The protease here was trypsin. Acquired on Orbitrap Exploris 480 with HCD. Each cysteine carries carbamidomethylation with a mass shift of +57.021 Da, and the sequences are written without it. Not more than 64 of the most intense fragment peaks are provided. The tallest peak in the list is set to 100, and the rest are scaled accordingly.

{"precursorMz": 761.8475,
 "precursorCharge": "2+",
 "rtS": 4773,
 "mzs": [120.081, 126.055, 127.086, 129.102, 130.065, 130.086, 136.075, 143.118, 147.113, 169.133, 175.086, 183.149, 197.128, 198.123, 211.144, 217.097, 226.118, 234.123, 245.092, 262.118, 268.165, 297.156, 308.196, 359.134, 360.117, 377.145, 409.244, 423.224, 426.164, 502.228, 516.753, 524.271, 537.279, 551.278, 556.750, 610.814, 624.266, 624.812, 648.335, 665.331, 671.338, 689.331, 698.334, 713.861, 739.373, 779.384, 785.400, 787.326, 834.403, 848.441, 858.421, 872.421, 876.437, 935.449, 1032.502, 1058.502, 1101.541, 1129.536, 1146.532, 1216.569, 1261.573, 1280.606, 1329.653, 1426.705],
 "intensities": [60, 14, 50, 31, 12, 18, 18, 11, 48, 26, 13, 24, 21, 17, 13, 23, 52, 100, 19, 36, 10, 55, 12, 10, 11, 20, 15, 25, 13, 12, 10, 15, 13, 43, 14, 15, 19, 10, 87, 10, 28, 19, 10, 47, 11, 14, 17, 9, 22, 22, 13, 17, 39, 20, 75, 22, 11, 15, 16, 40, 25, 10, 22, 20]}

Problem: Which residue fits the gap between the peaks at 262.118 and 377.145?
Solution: The gap amounts to 115.027; the matching residue is aspartate (D) at residue mass 115.027.

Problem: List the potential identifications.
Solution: NFDNPTYFDYVK
Confidence: 99%

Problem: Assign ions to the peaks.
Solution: immonium F 120.081 | y1-H2O+ 129.102 | y1-NH3+ 130.086 | immonium Y 136.075 | y1+ 147.113 | a2+ 234.123 | b2-NH3+ 245.092 | b2+ 262.118 | b3-H2O+ 359.134 | b3-NH3+ 360.117 | b3+ 377.145 | y3+ 409.244 | internal YFD 426.164 | y8++ 516.753 | y4+ 524.271 | internal PTYFD 624.266 | y5+ 671.338 | internal PTYFDY 787.326 | y6+ 834.403 | y7+ 935.449 | y8+ 1032.502 | y10+ 1261.573

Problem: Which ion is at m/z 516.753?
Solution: m/z 516.753: y8++, the last 8 residues (PTYFDYVK), charge 2+.

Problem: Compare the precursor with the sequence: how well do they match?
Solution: Since the calculated m/z is 761.8461, the error works out to +1.9 ppm.

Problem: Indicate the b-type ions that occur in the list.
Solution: b2 and b3.

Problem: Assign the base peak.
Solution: The annotation at m/z 234.123 is a2+, which stands for the first 2 residues (NF), charge 1+, minus CO.